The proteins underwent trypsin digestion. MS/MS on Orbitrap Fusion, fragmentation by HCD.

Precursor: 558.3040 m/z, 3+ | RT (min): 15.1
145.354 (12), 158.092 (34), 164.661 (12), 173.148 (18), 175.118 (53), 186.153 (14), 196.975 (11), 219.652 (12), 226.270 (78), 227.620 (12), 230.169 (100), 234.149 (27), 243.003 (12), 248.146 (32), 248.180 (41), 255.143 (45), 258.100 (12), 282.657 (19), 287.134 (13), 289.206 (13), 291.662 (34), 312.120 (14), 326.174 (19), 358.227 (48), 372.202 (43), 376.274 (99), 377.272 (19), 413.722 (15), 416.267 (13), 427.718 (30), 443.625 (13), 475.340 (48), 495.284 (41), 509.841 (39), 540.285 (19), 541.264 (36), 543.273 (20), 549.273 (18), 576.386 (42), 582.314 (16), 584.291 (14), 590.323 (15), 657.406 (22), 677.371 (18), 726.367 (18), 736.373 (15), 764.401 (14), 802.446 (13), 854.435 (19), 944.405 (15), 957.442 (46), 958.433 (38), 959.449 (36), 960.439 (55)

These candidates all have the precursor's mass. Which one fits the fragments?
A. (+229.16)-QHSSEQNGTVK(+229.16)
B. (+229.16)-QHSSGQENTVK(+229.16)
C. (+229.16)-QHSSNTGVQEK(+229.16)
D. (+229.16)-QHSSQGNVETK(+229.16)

Final answer: B, (+229.16)-QHSSGQENTVK(+229.16). Tally of matched b and y ions: 8 for A, 11 for B, 6 for C and 8 for D.

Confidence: 99%
Fragment annotation: y1 (376.274), y2 (475.340), y3 (576.386), b1 (358.227), b2 (495.284), b2^2 (248.146), b3 (582.314), b3^2 (291.662), b5 (726.367), b6 (854.435), b6^2 (427.718), y5-NH3 (802.446), b3-H2O^2 (282.657), b4-H2O^2 (326.174), whole tag (230.169)